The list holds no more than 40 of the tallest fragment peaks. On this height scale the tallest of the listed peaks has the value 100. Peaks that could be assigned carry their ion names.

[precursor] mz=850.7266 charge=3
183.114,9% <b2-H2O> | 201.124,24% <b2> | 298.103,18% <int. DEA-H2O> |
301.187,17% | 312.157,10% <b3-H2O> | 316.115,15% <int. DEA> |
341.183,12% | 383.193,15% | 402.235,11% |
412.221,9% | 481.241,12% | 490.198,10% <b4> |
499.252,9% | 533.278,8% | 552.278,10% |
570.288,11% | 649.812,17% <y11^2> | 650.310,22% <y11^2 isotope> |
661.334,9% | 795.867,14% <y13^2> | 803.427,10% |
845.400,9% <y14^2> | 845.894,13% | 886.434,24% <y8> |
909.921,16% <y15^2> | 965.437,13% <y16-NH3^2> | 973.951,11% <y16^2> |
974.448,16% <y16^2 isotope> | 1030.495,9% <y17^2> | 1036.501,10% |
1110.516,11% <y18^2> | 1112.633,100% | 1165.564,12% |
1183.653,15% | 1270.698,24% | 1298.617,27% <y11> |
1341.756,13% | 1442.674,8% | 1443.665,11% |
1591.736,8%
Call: LSEC[Carbamidomethyl]LQEVYEPEWPGRDEANK isolated at M+1, 90%
Elemental formula: C110H165N29O39S
Calculated monoisotopic mass: 2548.1540 Da
Source protein: Myc box-dependent-interacting protein 1 (Bin1, O08539)
Organism: Mus musculus
Order not shown by the fragments: L1-S2, Y9-E10, P11-W13, P14-K21

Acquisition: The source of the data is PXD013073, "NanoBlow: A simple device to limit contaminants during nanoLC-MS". Sampled organism(s): Mus musculus. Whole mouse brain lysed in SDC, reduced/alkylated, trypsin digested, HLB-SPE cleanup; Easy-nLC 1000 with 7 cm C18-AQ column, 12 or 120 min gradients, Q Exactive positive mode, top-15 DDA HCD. Experimental condition: material: brain tryptic digest; dose: 100 ng peptide injected. Proteolysis: trypsin. Recorded with HCD fragmentation (instrument: Q Exactive).